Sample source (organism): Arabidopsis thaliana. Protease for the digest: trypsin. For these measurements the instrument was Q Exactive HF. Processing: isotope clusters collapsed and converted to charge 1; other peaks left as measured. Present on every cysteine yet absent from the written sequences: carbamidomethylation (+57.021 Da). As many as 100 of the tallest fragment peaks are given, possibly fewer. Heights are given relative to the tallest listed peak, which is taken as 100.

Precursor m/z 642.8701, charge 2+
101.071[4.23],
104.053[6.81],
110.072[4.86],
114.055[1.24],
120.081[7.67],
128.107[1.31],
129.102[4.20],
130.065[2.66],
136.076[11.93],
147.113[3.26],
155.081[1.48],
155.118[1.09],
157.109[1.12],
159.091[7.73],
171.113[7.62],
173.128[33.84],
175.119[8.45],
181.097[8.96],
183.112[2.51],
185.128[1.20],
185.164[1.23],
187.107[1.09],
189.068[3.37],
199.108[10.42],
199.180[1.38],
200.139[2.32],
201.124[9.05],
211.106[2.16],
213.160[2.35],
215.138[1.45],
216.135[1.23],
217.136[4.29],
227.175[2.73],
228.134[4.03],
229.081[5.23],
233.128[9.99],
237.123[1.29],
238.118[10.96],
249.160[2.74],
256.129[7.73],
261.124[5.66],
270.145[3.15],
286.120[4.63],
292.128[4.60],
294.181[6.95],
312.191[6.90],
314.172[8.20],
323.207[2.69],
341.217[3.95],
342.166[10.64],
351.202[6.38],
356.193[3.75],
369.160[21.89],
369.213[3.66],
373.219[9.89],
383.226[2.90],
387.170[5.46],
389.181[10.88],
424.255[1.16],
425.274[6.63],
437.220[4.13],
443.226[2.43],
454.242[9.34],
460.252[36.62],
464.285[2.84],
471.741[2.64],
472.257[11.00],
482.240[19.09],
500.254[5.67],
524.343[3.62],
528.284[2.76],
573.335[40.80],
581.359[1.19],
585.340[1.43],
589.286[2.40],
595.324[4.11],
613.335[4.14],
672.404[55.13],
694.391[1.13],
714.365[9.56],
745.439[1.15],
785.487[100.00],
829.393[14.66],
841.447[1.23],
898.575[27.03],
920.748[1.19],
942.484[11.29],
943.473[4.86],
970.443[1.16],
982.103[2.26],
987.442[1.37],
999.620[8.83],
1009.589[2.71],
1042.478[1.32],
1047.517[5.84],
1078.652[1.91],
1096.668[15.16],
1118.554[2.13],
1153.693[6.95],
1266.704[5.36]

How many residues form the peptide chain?
The peptide has 12 residues.

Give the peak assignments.
m/z 104.053: immonium M
m/z 155.081: int(GP)
m/z 157.109: y1-H2O
m/z 171.113: int(PT-CO)
m/z 173.128: int(LS-CO)
m/z 175.119: y1
m/z 181.097: int(PT-H2O)
m/z 183.112: int(LS-H2O)
m/z 185.164: int(LV-CO)
m/z 189.068: b2
m/z 199.108: int(PT)
m/z 199.180: int(IL-CO)
m/z 201.124: int(LS)
m/z 213.160: int(LV)
m/z 215.138: int(TI)
m/z 227.175: int(IL)
m/z 238.118: int(GPT-H2O)
m/z 256.129: int(GPT)
m/z 286.120: b3
m/z 294.181: int(PTI-H2O)
m/z 312.191: int(PTI)
m/z 356.193: y3-NH3
m/z 369.160: b4-H2O
m/z 369.213: int(GPTI)
m/z 373.219: y3
m/z 387.170: b4
m/z 425.274: int(PTIL)
m/z 443.226: y4-NH3
m/z 460.252: y4
m/z 472.257: a5
m/z 482.240: b5-H2O
m/z 500.254: b5
m/z 524.343: int(PTILV)
m/z 573.335: y5
m/z 585.340: a6
m/z 595.324: b6-H2O
m/z 613.335: b6
m/z 672.404: y6
m/z 694.391: b7-H2O
m/z 785.487: y7
m/z 898.575: y8
m/z 999.620: y9
m/z 1096.668: y10
m/z 1153.693: y11

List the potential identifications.
MGPTILVLSPTR
Est. probability: 99%

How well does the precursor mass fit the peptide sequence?
Using the theoretical m/z of 642.8708, one obtains an error of -1.2 ppm.